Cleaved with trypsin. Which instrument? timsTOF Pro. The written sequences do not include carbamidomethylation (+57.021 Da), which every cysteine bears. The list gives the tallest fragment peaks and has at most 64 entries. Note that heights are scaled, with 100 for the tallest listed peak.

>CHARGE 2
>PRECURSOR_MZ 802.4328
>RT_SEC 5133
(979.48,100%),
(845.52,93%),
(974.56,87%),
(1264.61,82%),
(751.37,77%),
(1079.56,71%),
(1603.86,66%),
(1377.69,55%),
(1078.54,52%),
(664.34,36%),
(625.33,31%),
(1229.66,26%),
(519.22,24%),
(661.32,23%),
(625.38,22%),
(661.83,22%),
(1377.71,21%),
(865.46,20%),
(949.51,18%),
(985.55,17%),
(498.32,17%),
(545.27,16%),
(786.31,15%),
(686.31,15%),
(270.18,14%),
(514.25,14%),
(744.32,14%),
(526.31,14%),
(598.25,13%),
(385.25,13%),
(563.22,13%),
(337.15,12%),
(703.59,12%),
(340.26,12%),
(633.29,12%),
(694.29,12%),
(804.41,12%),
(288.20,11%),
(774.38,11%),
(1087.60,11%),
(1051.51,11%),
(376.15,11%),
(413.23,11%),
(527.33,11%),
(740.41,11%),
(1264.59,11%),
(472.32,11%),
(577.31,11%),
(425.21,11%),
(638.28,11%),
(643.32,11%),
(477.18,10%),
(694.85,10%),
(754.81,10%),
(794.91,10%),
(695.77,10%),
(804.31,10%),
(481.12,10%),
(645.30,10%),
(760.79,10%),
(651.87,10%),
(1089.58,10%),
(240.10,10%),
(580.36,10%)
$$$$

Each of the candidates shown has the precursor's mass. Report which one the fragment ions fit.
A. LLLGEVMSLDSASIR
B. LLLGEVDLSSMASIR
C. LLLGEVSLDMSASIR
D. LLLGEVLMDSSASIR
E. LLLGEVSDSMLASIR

B = LLLGEVDLSSMASIR. Compare the matched b and y ions: 9 for A, 13 for B, 10 for C, 9 for D and 9 for E.

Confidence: confident
Peaks accounted for: y2 288.20, y5 577.31, y6 664.34, y7 751.37, y9 979.48, y10 1078.54, y12 1264.61, y13 1377.71, b3 340.26, b5 526.31, b6 625.38, b7 740.41, b12 1229.66, parent 1603.86